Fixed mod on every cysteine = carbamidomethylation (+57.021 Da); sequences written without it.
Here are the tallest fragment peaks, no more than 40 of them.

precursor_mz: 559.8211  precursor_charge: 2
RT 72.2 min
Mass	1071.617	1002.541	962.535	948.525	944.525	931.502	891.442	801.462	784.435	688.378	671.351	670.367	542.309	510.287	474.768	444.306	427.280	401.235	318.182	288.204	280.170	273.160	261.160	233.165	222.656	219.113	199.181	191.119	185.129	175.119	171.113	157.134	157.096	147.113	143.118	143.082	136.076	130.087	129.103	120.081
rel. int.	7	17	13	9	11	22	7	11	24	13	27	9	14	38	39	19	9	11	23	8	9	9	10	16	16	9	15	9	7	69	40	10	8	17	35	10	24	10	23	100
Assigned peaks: 175.119 -> y1 +R | 444.306 -> y3 +LR | 280.170 -> y4++ +D | 688.378 -> y5 +E | 801.462 -> y6 +L | 401.235 -> y6++ | 948.525 -> y7 +F | 474.768 -> y7++ | 510.287 -> y8++ +A | 171.113 -> b2 +VA | 318.182 -> b3 +F | 944.525 -> b8 | 427.280 -> y3-NH3 | 542.309 -> y4-NH3 | 670.367 -> y5-H2O | 671.351 -> y5-NH3 | 784.435 -> y6-NH3 | 931.502 -> y7-NH3 | 1002.541 -> y8-NH3 | 143.118 -> a2 | 191.119 -> int. AF-CO | 219.113 -> int. AF | 233.165 -> int. FL-CO | 261.160 -> int. FL | 120.081 -> imm F
Ranking: {"VAFLEDLRR": 0.98}
Monoisotopic mass: 1117.6244 Da | Precursor error: +2.9 ppm | Measured neutral mass: 1117.628 Da | Residues the ladder does not order: L7-R8

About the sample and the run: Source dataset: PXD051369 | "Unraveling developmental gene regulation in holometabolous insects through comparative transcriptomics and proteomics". The material is from Bombyx mori. Sample details: material: whole animal; time: pupa, day 3 post-pupation; stage: pupa. Proteins were digested with trypsin. Measured on Orbitrap Exploris 480 (HCD).